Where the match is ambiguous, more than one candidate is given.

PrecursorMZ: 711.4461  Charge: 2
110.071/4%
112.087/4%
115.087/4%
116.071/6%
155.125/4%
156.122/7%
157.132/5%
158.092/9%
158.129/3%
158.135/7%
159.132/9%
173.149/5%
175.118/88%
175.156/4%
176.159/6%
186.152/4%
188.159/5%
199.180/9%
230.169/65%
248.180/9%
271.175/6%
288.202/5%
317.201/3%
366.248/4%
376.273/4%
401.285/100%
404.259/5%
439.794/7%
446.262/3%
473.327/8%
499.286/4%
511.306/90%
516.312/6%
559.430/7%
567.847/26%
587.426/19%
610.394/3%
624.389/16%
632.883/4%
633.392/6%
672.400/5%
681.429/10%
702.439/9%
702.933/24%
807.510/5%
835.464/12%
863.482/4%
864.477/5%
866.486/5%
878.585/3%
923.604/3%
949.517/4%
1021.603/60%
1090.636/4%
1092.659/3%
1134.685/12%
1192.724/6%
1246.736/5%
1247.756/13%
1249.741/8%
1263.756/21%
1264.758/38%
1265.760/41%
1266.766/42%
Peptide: [+229.1629]-K[+229.1629]YGVDLIR
Chance of being right: 99%
Mods: a TMT 6/10/11-plex tag on the N-terminus and a TMT 6/10/11-plex tag on K1; Matched intensity: 62%; Cleavages seen: 7 of 7; From protein: WD repeat-containing protein 82 (Wdr82, Q8BFQ4); Location: 63-70; Stretches of unproven order: none
Peak labels:
110.071/4% [n/a]
112.087/4% [imm. R-NH3]
115.087/4% [n/a]
116.071/6% [n/a]
155.125/4% [n/a]
156.122/7% [n/a]
157.132/5% [n/a]
158.092/9% [y1-NH3]
158.129/3% [n/a]
158.135/7% [n/a]
159.132/9% [n/a]
173.149/5% [n/a]
175.118/88% [y1]
175.156/4% [n/a]
176.159/6% [n/a]
186.152/4% [n/a]
188.159/5% [n/a]
199.180/9% [n/a]
230.169/65% [whole tag]
248.180/9% [n/a]
271.175/6% [y2-NH3]
288.202/5% [y2]
317.201/3% [n/a]
366.248/4% [n/a]
376.273/4% [n/a]
401.285/100% [y3]
404.259/5% [n/a]
439.794/7% [n/a]
446.262/3% [n/a]
473.327/8% [n/a]
499.286/4% [y4-NH3]
511.306/90% [b5(2+)]
516.312/6% [y4]
559.430/7% [a1]
567.847/26% [b6(2+)]
587.426/19% [b1]
610.394/3% [n/a]
624.389/16% [b7(2+)]
632.883/4% [n/a]
633.392/6% [n/a]
672.400/5% [y6]
681.429/10% [n/a]
702.439/9% [parent-H2O(2+)]
702.933/24% [parent-NH3(2+)]
807.510/5% [b3]
835.464/12% [y7]
863.482/4% [n/a]
864.477/5% [n/a]
866.486/5% [n/a]
878.585/3% [n/a]
923.604/3% [n/a]
949.517/4% [n/a]
1021.603/60% [b5]
1090.636/4% [n/a]
1092.659/3% [n/a]
1134.685/12% [b6]
1192.724/6% [n/a]
1246.736/5% [n/a]
1247.756/13% [n/a]
1249.741/8% [n/a]
1263.756/21% [n/a]
1264.758/38% [n/a]
1265.760/41% [n/a]
1266.766/42% [n/a]

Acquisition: The origin of the sample is Mus musculus. Sample conditions: material: CD4+ T cell blasts; extract: streptavidin affinity purification; mixed: p110δ-AviTag vs control pull-down, unstimulated vs TCR-stimulated. The proteins underwent trypsin digestion. MS instrument: Q Exactive Plus | fragmentation: HCD.